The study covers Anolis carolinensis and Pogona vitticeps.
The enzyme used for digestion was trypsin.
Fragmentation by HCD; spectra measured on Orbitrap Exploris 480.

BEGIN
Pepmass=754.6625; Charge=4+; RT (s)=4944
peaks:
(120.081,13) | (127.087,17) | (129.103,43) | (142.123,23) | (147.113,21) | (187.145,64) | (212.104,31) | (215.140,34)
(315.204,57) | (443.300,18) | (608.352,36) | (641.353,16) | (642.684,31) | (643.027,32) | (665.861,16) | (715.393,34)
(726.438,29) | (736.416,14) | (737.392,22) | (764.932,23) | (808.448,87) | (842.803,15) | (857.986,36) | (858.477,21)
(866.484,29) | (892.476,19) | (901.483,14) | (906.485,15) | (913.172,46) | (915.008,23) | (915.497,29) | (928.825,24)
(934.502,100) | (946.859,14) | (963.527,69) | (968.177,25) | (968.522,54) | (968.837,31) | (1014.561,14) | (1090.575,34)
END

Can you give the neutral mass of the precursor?
3014.621 Da, obtained as 4 × (m/z − 1.00728).

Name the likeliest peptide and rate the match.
{"LTGM[Oxidation]AFRVPTPNVSVVDLTC[Carbamidomethyl]RLEKPAK": 0.99}

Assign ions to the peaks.
imm(F) at 120.081; y1-H2O at 129.103; y1 at 147.113; a2 at 187.145; internal PN at 212.104; b2 at 215.140; y3 at 315.204; y4 at 443.300; y10^2 at 608.352; y17^3 at 642.684; y11^2 at 665.861; y12^2 at 715.393; y13^2 at 764.932; y14^2 at 808.448; y22^3 at 842.803; y15^2 at 857.986; y23^3 at 866.484; b8 at 892.476; y16-NH3^2 at 906.485; y16^2 at 915.008; y24^3 at 915.497; y25^3 at 934.502; y17^2 at 963.527; y26^3 at 968.177; b10 at 1090.575

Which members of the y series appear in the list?
y1, y3, y4, y10, y11, y12, y13, y14, y15, y16, y17, y22, y23, y24, y25 and y26.